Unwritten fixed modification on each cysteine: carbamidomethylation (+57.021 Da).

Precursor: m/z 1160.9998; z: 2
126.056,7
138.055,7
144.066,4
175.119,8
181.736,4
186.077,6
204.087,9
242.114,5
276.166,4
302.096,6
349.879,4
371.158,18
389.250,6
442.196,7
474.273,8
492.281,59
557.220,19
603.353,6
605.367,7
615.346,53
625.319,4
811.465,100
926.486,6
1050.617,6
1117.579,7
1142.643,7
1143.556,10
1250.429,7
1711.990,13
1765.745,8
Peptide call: ASNPSVSMDM[+15.9949]DEDDPVPEITR 55%; or ASNPSVSM[+15.9949]DMDEDDPVPEITR 35%
These differ only in where the modification sits.
Source protein: vesicle-fusing ATPase (409377, A0A7M7GVC8)
Position in protein: 711-731
Peak identities (first sequence):
| m/z | ion |
|---|---|
| 175.119 | y1 |
| 276.166 | y2 |
| 389.250 | y3 |
| 615.346 | y5 |
| 811.465 | y7 |
| 926.486 | y8 |
| 1765.745 | y15 |

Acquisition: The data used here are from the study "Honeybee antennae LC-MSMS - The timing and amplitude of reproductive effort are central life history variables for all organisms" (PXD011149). The sample originates from Apis mellifera. The digesting enzyme was trypsin. Acquisition instrument: Q Exactive.